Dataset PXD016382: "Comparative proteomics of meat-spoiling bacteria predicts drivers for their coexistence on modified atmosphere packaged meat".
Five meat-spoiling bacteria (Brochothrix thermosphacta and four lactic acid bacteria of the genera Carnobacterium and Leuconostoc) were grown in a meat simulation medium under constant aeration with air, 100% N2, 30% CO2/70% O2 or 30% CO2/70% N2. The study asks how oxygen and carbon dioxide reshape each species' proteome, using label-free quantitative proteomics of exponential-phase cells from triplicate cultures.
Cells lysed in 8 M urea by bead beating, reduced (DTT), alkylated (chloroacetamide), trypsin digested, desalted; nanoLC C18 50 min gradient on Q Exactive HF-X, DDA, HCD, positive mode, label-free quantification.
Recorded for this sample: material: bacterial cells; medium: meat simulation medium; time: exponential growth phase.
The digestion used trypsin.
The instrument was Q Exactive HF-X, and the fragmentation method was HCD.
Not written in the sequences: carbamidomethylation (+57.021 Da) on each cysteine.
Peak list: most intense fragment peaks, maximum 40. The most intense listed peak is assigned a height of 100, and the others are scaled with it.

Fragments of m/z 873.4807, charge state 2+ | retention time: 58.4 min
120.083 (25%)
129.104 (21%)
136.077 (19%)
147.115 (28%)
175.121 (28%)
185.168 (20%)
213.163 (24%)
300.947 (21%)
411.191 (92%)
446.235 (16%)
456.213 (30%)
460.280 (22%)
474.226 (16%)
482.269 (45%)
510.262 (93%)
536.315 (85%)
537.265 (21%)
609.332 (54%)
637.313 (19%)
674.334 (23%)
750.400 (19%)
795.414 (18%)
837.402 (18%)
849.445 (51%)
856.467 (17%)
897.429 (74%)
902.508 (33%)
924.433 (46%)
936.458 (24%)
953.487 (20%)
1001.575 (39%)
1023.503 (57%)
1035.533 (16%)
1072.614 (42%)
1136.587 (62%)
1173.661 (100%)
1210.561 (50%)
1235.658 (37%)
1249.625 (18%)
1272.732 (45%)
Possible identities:
1. GSESLVTAVNQSIAEIK - probable
Elemental formula: C74H128N20O28
Precursor error: +15.0 ppm
Explained intensity: 25%
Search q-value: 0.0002
Protein match: ABC transporter substrate-binding protein/permease (RAK27_05970, A0AAW9K7D5)
Protein positions: 236-252
Species: Carnobacterium maltaromaticum
Residues whose order the peaks leave open: G1-L5, N10-I13, A14-I16
Assignments:
mz,ion
129.104,y1-H2O
147.115,y1
456.213,b5-H2O
460.280,y4
474.226,b5
902.508,y8
1001.575,y9
1072.614,y10
1173.661,y11
1272.732,y12